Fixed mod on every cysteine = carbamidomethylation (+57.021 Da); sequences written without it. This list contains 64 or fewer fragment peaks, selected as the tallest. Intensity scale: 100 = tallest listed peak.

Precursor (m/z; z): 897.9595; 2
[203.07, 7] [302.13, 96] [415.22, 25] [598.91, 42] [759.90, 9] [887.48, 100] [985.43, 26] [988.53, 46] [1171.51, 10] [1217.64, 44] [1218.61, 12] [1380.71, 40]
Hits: {"SDVIYTQTPGGSTVLEK": "good"}
Mods: none | Chemical formula: C78H127N19O29 | Monoisotopic mass: 1793.9047 Da | Precursor error: -0.1 ppm | Matched intensity: 78% | Cleavages seen: 6 of 16 | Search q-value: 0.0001 | Protein: Ornithine cyclodeaminase (THAPSDRAFT_260953, B8BQZ0) | Location: 234-250 | Neutral mass: 1793.904 Da
Ions assigned: 887.48: y(9) | 988.53: y(10) | 1217.64: y(12) | 1380.71: y(13) | 203.07: b(2) | 302.13: b(3) | 415.22: b(4)

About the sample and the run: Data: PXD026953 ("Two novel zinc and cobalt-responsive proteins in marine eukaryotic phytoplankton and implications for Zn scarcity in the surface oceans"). The study asks how marine diatoms respond at the proteome level to scarce zinc and cobalt, and identifies two Zn/Co responsive proteins (ZCRP-A and ZCRP-B). In this dataset, Thalassiosira pseudonana cultures grown with added zinc (no cobalt) or with a range of added cobalt (no zinc) were analysed by label-free global proteomics. The proteins had been digested by trypsin. The instrument used was Q Exactive.